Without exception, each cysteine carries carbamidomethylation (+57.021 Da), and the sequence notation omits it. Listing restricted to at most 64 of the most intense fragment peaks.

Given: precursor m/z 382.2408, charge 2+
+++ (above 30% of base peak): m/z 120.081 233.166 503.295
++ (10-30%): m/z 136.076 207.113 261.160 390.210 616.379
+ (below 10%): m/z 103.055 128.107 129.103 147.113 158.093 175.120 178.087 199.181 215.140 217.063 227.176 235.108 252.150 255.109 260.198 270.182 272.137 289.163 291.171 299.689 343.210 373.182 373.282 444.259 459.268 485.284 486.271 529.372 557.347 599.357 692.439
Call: AYGVLIK [0.90]
PTMs: none | Chemical formula: C37H62N8O9 | Calculated monoisotopic mass: 762.4640 Da | Precursor mass error: +4.0 ppm | Share of listed intensity explained: 11% | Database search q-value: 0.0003 | From protein: Thiol peroxidase (tpx, A0ABT6TDM3) | Observed mass: 762.467 Da
Fragment annotation: 147.113: y1 +K | 260.198: y2 +I | 373.282: y3 +L | 529.372: y5 +GV | 692.439: y6 +Y | 235.108: b2 +AY | 129.103: y1-H2O | 486.271: b5-H2O | 599.357: b6-H2O | 207.113: a2 | 136.076: imm. Y

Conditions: Taxon: Cohnella sp. Sample conditions: strain: 56 VKM B-36720; genome: JAZDQE000000000; material: culture supernatant (secretome); extract: in-gel tryptic digest. Cleaved with trypsin. The measurements used Q Exactive HF as the mass spectrometer and HCD for fragmentation.